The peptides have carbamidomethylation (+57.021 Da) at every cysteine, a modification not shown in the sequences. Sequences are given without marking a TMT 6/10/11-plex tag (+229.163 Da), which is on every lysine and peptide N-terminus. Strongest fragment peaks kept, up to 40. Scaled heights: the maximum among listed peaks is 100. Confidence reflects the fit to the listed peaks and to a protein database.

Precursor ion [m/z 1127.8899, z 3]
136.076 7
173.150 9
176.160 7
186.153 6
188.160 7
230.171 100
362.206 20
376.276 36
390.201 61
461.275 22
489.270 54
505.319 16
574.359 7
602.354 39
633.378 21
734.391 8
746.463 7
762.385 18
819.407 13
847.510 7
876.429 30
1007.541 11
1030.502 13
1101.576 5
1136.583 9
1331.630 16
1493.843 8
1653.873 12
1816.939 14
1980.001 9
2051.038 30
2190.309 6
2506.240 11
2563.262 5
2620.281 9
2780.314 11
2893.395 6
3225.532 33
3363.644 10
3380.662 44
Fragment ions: [(376.28, "y1"), (505.32, "y2"), (633.38, "y3"), (746.46, "y4"), (847.51, "y5"), (1007.54, "y6"), (1136.58, "y7"), (1493.84, "y8"), (1653.87, "y9"), (1816.94, "y10"), (1980.00, "y11"), (2051.04, "y12"), (2506.24, "y17"), (2563.26, "y18"), (2620.28, "y19"), (2780.31, "y20"), (2893.40, "y21"), (390.20, "b1"), (489.27, "b2"), (602.35, "b3"), (762.39, "b4"), (819.41, "b5"), (876.43, "b6"), (1030.50, "b8"), (1331.63, "b11"), (362.21, "a1"), (461.28, "a2"), (574.36, "a3"), (734.39, "a4"), (136.08, "imm Y"), (230.17, "cleaved tag")]
Interpretation: CVICGGPGVSDAYYCKECTIQEK, probability 0.99
Molecular formula: C136[13C]12H236N33[15N]3O45S4 | Error: -0.1 ppm | Share of listed intensity explained: 83% | Bond coverage: 19 of 22 | Taxon: Homo sapiens | Neutral mass: 3380.648 Da | Stretches of unproven order: P7-G8, V9-D11

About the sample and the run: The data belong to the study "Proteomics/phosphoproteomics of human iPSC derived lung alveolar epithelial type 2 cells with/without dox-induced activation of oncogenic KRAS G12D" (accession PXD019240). Sample organism: Homo sapiens. Recorded for this sample: strain: iPSC line with NKX2-1 GFP and SFTPC tdTomato reporters; material: iPSC-derived alveolar epithelial type 2 cells; genotype: doxycycline-inducible KRAS G12D in AAVS1; extract: whole proteome; tmt mix: doxycycline vs vehicle. Digested with trypsin. Tandem mass spectra were obtained on Q Exactive HF-X. Fragments with a clear isotope pattern were recalculated as singly charged ions.